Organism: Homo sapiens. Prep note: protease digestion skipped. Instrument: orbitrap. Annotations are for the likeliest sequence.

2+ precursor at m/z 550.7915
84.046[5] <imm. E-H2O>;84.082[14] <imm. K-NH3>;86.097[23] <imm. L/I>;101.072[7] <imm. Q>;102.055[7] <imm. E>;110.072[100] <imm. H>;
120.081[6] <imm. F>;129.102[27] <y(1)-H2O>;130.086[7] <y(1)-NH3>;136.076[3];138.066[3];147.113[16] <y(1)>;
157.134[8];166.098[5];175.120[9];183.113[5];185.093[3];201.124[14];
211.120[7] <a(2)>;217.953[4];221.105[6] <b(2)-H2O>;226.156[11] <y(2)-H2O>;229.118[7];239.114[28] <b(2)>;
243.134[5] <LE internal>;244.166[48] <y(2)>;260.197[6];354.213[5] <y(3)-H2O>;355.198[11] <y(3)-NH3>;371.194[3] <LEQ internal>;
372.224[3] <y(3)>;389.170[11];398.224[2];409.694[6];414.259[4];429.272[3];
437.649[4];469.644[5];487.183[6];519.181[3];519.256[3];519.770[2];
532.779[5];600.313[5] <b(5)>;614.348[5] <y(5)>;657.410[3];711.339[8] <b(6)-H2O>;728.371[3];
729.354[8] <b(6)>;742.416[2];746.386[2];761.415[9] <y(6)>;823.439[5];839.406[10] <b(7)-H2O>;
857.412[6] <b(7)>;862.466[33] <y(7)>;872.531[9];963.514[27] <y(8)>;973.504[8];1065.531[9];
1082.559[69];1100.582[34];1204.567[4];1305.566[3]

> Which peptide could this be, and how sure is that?
HTTFLEQPK (prob. 99%)

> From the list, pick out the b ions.
b2, b5, b6 and b7.

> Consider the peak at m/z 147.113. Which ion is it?
Identity of m/z 147.113: y(1) - the last residue (K), charge 1+.

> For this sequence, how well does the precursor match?
A theoretical m/z of 550.7904 puts the error at +2.0 ppm.